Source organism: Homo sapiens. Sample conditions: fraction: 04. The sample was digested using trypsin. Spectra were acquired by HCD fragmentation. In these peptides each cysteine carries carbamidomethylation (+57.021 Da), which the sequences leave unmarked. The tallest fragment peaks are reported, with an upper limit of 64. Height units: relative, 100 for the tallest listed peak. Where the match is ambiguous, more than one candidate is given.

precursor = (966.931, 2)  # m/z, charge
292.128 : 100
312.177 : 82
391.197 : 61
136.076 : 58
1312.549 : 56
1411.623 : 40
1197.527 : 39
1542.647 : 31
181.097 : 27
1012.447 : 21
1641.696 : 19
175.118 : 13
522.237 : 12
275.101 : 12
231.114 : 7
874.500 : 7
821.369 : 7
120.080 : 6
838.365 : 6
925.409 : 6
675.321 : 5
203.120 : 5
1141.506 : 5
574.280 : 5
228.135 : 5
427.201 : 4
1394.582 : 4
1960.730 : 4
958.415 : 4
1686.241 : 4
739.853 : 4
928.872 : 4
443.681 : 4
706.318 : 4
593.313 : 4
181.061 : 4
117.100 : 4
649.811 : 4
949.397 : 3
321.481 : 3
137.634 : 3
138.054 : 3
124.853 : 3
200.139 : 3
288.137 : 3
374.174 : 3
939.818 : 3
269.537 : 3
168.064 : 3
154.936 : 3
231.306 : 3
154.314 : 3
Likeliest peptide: YQVMVN(deam)GQSSYTFDHR, probability 98%
Modifications: deamidation on N6 | Formula: C84H121N23O28S | Calculated mass: 1931.8472 Da | Share of listed intensity explained: 81% | Backbone bonds with an ion: 11 of 15 | Protein: Galectin-10 (CLC, Q05315) | Residues: 100-115 | Organism: Homo sapiens | Neutral mass: 1931.847 Da
Ion assignments:
120.080	imm F
136.076	imm Y
175.118	y1+
200.139	internal QV-CO
203.120	internal VM-CO
228.135	internal QV
231.114	internal VM
275.101	b2-NH3+
292.128	b2+
312.177	y2+
374.174	b3-NH3+
391.197	b3+
427.201	y3+
522.237	b4+
675.321	y5+
706.318	y12++
821.369	y14++
925.409	y7+
958.415	p-NH3++
1012.447	y8+
1197.527	y10+
1312.549	y11+
1394.582	y12-NH3+
1411.623	y12+
1542.647	y13+